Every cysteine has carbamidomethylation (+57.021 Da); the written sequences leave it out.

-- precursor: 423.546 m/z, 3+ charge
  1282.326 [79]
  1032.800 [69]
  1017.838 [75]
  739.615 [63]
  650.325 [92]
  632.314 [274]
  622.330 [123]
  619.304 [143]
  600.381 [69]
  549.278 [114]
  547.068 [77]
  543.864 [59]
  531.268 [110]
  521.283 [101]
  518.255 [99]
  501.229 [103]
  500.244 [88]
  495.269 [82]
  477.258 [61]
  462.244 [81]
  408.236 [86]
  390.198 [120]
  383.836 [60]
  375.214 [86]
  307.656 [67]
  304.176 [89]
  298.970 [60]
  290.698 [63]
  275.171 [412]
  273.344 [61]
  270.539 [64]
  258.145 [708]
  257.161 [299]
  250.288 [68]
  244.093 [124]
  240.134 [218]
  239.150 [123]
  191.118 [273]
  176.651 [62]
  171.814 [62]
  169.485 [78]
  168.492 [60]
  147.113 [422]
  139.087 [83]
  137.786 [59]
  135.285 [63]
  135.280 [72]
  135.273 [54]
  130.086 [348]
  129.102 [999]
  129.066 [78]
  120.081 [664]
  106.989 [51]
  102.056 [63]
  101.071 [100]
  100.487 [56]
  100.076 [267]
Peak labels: 147.113 -> y1; 275.171 -> y2; 390.198 -> y3; 518.255 -> y4; 619.304 -> y5; 375.214 -> b3; 462.244 -> b4; 549.278 -> b5; 650.325 -> b6; 129.102 -> y1-H2O; 130.086 -> y1-NH3; 257.161 -> y2-H2O; 258.145 -> y2-NH3; 500.244 -> y4-H2O; 501.229 -> y4-NH3; 531.268 -> b5-H2O; 632.314 -> b6-H2O; 191.118 -> a2; 521.283 -> a5; 622.330 -> a6; 244.093 -> internal-QD; 304.176 -> internal-FR; 101.071 -> immonium Q; 120.081 -> immonium F
Possible identities: {"AFRSSTTQDQK": "confident, 99%"}
Modified residues: none; Formula: C52H85N17O20; Matched intensity: 70%; From protein: Actin-binding protein WASF2 (Wasf2, Q8BH43); Neutral mass: 1267.616 Da

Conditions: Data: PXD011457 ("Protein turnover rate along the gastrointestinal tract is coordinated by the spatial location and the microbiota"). The biological source of the sample is Mus musculus. Recorded for this sample: fraction: SAX fraction pH 11. Proteolysis: trypsin. Frag. method: HCD.